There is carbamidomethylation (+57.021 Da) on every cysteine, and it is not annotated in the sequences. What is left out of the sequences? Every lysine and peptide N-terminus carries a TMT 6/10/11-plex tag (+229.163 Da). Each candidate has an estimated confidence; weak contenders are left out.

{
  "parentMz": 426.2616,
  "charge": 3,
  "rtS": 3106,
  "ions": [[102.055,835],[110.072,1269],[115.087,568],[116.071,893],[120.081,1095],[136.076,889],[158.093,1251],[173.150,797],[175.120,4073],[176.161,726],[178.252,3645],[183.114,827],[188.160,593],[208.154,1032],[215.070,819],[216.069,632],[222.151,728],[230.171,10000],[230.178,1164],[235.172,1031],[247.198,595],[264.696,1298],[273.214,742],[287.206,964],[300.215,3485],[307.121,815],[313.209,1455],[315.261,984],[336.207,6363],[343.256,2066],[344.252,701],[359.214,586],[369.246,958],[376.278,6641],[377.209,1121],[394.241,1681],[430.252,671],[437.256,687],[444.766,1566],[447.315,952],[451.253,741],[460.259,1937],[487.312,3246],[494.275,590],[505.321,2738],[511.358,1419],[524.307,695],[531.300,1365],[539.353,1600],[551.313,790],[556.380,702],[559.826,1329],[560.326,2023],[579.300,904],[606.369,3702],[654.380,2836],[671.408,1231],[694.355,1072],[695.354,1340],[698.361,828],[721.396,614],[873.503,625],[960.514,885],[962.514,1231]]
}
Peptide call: RGLDTEK 0.99
PTMs: only the fixed ones
Elemental formula: C49[13C]8H99N13[15N]2O17
Explained intensity: 41%
Protein: 1,4-dihydroxy-2-naphthoate octaprenyltransferase (menA, B8FT22)
Organism: Desulfitobacterium hafniense
Measured neutral mass: 1275.763 Da
Labelled peaks:
* 102.055 = immonium E
* 222.151 = b2++
* 230.171 = tag ion
* 336.207 = b4++
* 376.278 = y1
* 451.253 = b6++
* 487.312 = y2-H2O
* 505.321 = y2
* 539.353 = b3-NH3
* 556.380 = b3
* 606.369 = y3
* 654.380 = b4-NH3
* 671.408 = b4
* 721.396 = y4

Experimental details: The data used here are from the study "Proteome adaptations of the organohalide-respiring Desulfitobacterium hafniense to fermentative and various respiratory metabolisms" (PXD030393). The origin of the sample is Desulfitobacterium hafniense DCB-2. Experimental condition: strain: DCB-2; material: cells; extract: OFF-Gel peptide fraction; fraction: 07. The peptides come from proteins digested with trypsin. For these measurements the instrument was Orbitrap Fusion Lumos and fragmentation was done by HCD.